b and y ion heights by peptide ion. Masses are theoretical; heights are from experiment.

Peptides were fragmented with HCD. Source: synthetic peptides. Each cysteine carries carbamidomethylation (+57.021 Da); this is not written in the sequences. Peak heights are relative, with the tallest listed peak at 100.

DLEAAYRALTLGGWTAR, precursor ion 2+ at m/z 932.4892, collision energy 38
175.119	72	y(1)
229.118	52	b(2)
246.156	12	y(2)
347.204	8	y(3)
358.161	56	b(3)
429.198	32	b(4)
500.235	20	b(5)
533.283	4	y(4)
590.305	8	y(5)
601.344	4	y(11)^2
647.326	24	y(6)
682.875	8	y(12)^2
718.394	8	y(13)^2
753.912	68	y(14)^2
760.410	20	y(7)
818.434	4	y(15)^2
819.400	20	b(7)
861.458	40	y(8)
874.976	100	y(16)^2
890.437	4	b(8)
974.542	36	y(9)
1003.521	8	b(9)
1045.579	60	y(10)
1104.568	12	b(10)
1217.652	12	b(11)
1274.674	4	b(12)
1331.695	24	b(13)
1517.775	4	b(14)
1618.822	8	b(15)

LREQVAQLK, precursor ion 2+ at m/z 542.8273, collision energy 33
147.113	49	y(1)
260.197	34	y(2)
264.150	2	b(4)^2
270.192	3	b(2)
313.685	6	b(5)^2
349.203	10	b(6)^2
388.255	4	y(3)
399.235	6	b(3)
413.233	9	b(7)^2
459.293	9	y(4)
469.775	3	b(8)^2
527.294	15	b(4)
558.361	2	y(5)
626.362	28	b(5)
686.420	2	y(6)
697.399	54	b(6)
815.462	6	y(7)
825.458	100	b(7)
938.542	32	b(8)

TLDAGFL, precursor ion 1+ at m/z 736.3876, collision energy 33
132.102	2	y(1)
215.139	42	b(2)
279.170	29	y(2)
330.166	100	b(3)
336.192	7	y(3)
401.203	12	b(4)
407.229	3	y(4)
458.225	19	b(5)
522.256	4	y(5)
605.293	11	b(6)

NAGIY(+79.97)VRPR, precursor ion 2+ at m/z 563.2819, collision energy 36
175.119	77	y(1)
186.087	100	b(2)
243.109	50	b(3)
264.174	20	y(4)^2
272.172	50	y(2)
385.689	17	y(5)^2
428.273	25	y(3)
442.231	22	y(6)^2
470.742	70	y(7)^2
527.341	27	y(4)
770.371	92	y(5)
883.455	22	y(6)
940.476	97	y(7)
1011.514	6	y(8)

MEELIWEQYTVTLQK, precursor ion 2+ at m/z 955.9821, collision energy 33
147.113	8	y(1)
261.090	60	b(2)
275.171	14	y(2)
388.255	11	y(3)
390.133	100	b(3)
489.303	43	y(4)
503.217	54	b(4)
616.301	7	b(5)
689.419	12	y(6)
802.380	5	b(6)
852.483	14	y(7)
931.423	3	b(7)
980.541	12	y(8)
1109.584	21	y(9)
1295.663	43	y(10)
1408.747	11	y(11)
1521.831	2	y(12)

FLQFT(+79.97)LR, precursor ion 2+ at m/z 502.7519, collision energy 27
175.119	23	y(1)
261.160	100	b(2)
288.203	41	y(2)
372.676	38	y(5)^2
389.218	32	b(3)
429.218	30	y(6)^2
469.217	5	y(3)
616.285	72	y(4)
744.344	55	y(5)
857.428	37	y(6)

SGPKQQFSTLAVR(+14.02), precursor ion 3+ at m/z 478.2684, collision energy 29
145.061	9	b(2)
189.135	17	y(1)
236.666	6	y(4)^2
242.114	1	b(3)
249.637	4	b(5)^2
288.203	17	y(2)
313.666	18	b(6)^2
359.240	92	y(3)
370.208	5	b(4)
387.201	7	b(7)^2
430.717	10	b(8)^2
472.324	72	y(4)
481.241	4	b(9)^2
498.267	21	b(5)
573.372	90	y(5)
596.346	1	y(10)^2
626.326	100	b(6)
644.872	4	y(11)^2
660.404	99	y(6)
773.394	20	b(7)
807.472	13	y(7)
860.426	5	b(8)
961.474	6	b(9)

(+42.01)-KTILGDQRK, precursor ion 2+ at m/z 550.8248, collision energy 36
147.113	18	y(1)
171.113	47	b(1)
272.160	35	b(2)
303.214	9	y(2)
358.706	7	y(6)^2
385.245	17	b(3)
415.248	5	y(7)^2
431.272	87	y(3)
465.772	13	y(8)^2
546.299	11	y(4)
603.321	79	y(5)
716.405	100	y(6)
829.489	35	y(7)
930.537	54	y(8)

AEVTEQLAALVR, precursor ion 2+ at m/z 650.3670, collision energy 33
175.119	24	y(1)
201.087	99	b(2)
274.187	13	y(2)
300.155	18	b(3)
385.748	1	y(7)^2
387.271	16	y(3)
401.203	11	b(4)
458.309	34	y(4)
500.793	1	y(9)^2
529.346	70	y(5)
530.246	3	b(5)
642.430	54	y(6)
658.304	3	b(6)
770.488	74	y(7)
842.425	1	b(8)
899.531	61	y(8)
1000.579	100	y(9)
1099.647	29	y(10)

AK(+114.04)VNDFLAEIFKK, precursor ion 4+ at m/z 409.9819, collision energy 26
147.113	11	y(1)
275.208	8	y(2)
314.182	34	b(2)
321.664	7	b(5)^2
332.536	8	y(8)^3
332.705	6	y(5)^2
368.224	70	y(6)^2
413.251	19	b(3)
422.276	26	y(3)
424.766	100	y(7)^2
498.300	36	y(8)^2
527.294	15	b(4)
535.360	27	y(4)
555.813	30	y(9)^2
612.835	38	y(10)^2
642.321	39	b(5)
662.369	20	y(11)^2
664.403	50	y(5)
735.440	74	y(6)
789.389	8	b(6)
848.524	24	y(7)
995.592	7	y(8)

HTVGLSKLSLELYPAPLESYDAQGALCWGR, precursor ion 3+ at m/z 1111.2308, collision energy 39
175.119	61	y(1)
232.140	20	y(2)
239.114	76	b(2)
338.182	11	b(3)
418.220	16	y(3)
508.288	40	b(5)
578.250	22	y(4)
595.320	20	b(6)
691.334	16	y(5)
723.415	15	b(7)
762.372	16	y(6)
819.393	43	y(7)
836.499	8	b(8)
923.531	11	b(9)
947.452	23	y(8)
1018.489	100	y(9)
1133.516	36	y(10)
1296.579	20	y(11)
1383.611	33	y(12)
1512.654	15	y(13)
1722.790	17	y(15)

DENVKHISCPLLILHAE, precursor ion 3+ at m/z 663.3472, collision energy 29
148.060	37	y(1)
219.098	29	y(2)
245.077	63	b(2)
356.156	100	y(3)
359.120	47	b(3)
362.175	12	b(6)^2
418.717	11	b(7)^2
453.276	95	y(8)^2
458.188	20	b(4)
462.233	43	b(8)^2
469.241	53	y(4)
542.248	68	b(9)^2
582.325	70	y(5)
586.283	3	b(5)
590.774	25	b(10)^2
647.316	57	b(11)^2
695.409	83	y(6)
701.879	12	y(12)^2
703.858	52	b(12)^2
723.342	22	b(6)
760.401	39	b(13)^2
765.927	22	y(13)^2
808.493	25	y(7)
815.461	11	y(14)^2
816.943	24	b(14)^2
836.426	22	b(7)
872.482	23	y(15)^2
885.472	6	b(15)^2
905.545	97	y(8)
923.458	19	b(8)
1065.576	13	y(9)
1083.489	23	b(9)
1152.608	17	y(10)

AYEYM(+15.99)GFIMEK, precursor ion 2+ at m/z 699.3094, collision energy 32
147.113	27	y(1)
235.108	100	b(2)
276.155	26	y(2)
364.150	28	b(3)
407.196	61	y(3)
436.206	5	y(7)^2
517.738	8	y(8)^2
520.280	37	y(4)
527.214	4	b(4)
582.259	2	y(9)^2
663.791	2	y(10)^2
667.348	13	y(5)
724.370	72	y(6)
871.405	32	y(7)
878.339	1	b(7)
1034.469	43	y(8)
1163.511	32	y(9)

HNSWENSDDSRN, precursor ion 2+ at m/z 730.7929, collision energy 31
252.109	100	b(2)
339.141	16	b(3)
376.194	64	y(3)
491.221	19	y(4)
606.248	6	y(5)
654.263	6	b(5)
664.766	7	b(11)^2
693.280	11	y(6)
807.323	28	y(7)
936.365	33	y(8)
1085.392	16	b(9)
1122.445	33	y(9)
1209.477	87	y(10)
1323.520	68	y(11)